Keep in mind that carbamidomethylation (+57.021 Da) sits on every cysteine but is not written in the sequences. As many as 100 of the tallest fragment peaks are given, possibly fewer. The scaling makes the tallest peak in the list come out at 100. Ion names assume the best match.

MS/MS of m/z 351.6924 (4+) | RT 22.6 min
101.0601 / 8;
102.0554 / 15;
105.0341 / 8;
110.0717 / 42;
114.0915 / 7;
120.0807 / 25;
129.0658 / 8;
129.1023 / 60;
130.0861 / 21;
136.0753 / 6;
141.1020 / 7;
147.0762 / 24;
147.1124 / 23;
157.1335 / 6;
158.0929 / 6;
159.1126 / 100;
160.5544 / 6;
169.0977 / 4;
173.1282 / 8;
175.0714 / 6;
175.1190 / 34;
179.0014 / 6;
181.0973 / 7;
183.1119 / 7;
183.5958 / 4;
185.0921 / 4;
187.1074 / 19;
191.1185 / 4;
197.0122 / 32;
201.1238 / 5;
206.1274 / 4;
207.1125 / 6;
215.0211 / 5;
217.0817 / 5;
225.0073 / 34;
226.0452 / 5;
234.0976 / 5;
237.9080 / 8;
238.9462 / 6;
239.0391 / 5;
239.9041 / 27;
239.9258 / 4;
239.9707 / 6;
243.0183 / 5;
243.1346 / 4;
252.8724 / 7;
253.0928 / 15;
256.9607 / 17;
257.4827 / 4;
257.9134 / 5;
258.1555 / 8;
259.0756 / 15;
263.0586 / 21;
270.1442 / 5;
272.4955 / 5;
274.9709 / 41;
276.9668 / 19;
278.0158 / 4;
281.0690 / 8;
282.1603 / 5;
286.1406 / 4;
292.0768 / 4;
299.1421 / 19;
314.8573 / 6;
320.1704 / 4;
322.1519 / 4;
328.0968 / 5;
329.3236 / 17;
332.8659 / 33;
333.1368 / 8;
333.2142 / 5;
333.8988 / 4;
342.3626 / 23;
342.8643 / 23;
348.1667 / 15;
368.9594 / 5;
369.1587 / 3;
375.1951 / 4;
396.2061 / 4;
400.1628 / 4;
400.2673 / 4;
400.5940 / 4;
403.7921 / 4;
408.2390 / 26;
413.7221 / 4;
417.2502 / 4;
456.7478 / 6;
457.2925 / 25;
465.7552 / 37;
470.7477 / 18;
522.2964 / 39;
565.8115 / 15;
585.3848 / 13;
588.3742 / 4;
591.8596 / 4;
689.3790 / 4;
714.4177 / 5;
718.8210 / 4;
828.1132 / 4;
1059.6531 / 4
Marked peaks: {"175.1190": "y1 +R", "400.2673": "y3 +PK", "457.2925": "y4 +G", "585.3848": "y5 +K", "714.4177": "y6 +E", "408.2390": "y7++ +T", "272.4955": "y7+++", "465.7552": "y8++ +D", "522.2964": "y9++ +L", "565.8115": "y10++ +S", "187.1074": "b2 +SV", "158.0929": "y1-NH3", "456.7478": "y8-H2O++", "169.0977": "b2-H2O", "159.1126": "a2", "102.0554": "E immonium"}
Top candidate: SVSSLDTEKGPKR
Assignment confidence: 0.99
PTMs: none
Calculated mass: 1402.7416 Da
Explained intensity: 28%
Source protein: Zona pellucida-binding protein 1 (ZPBP, Q9BS86)
Protein positions: 235-247
Observed mass: 1402.740 Da

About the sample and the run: The sample under study is from Homo sapiens. Sample details: material: ejaculated spermatozoa. How were the ions fragmented? By HCD.